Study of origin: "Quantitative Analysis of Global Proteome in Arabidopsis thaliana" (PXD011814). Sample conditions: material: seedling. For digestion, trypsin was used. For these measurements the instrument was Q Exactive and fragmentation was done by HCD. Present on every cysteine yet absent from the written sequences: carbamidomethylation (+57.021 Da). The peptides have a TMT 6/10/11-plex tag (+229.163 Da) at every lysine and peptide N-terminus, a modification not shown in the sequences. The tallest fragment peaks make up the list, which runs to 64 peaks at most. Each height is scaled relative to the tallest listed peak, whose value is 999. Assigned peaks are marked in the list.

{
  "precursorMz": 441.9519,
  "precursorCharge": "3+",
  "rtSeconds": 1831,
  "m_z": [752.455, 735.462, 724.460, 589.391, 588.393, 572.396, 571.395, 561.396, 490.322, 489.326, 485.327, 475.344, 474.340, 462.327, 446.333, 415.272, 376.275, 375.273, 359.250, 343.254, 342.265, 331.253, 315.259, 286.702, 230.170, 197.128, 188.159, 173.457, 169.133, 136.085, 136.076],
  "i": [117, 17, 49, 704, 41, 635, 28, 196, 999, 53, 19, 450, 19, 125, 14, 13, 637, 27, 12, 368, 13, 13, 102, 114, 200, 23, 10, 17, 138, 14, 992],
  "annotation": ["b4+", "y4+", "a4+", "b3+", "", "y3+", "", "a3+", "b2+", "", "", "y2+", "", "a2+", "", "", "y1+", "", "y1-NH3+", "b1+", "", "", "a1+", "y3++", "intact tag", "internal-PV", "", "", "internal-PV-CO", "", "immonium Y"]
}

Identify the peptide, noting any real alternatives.
LFVYPVK (0.99)

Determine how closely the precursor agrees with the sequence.
Taking 441.9529 as the calculated m/z, the error equals -2.2 ppm.